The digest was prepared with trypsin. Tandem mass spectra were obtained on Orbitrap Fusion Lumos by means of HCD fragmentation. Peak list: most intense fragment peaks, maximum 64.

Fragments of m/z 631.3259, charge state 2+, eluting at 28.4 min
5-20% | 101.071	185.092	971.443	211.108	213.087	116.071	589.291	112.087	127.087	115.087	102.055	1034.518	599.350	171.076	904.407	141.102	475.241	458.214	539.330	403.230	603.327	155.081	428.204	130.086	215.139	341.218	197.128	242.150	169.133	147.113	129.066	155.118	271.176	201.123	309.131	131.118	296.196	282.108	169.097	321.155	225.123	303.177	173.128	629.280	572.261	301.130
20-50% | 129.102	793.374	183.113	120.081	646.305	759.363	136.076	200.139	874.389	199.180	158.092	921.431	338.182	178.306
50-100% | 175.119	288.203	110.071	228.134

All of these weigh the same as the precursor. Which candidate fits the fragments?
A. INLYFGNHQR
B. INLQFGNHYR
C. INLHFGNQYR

B, i.e. INLQFGNHYR. Matched fragment ions of the b and y series: 6 for A, 9 for B and 6 for C.

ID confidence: 99%
Fragment annotation:
m/z 175.119: y1
m/z 338.182: y2
m/z 475.241: y3
m/z 646.305: y5
m/z 793.374: y6
m/z 921.431: y7
m/z 1034.518: y8
m/z 228.134: b2
m/z 341.218: b3
m/z 158.092: y1-NH3
m/z 321.155: y2-NH3
m/z 458.214: y3-NH3
m/z 572.261: y4-NH3
m/z 629.280: y5-NH3
m/z 904.407: y7-NH3
m/z 211.108: b2-NH3
m/z 200.139: a2
m/z 242.150: int(LQ)
m/z 301.130: int(HY)
m/z 309.131: int(GNH)
m/z 101.071: Q immonium
m/z 110.071: H immonium
m/z 112.087: R-NH3 immonium
m/z 120.081: F immonium
m/z 136.076: Y immonium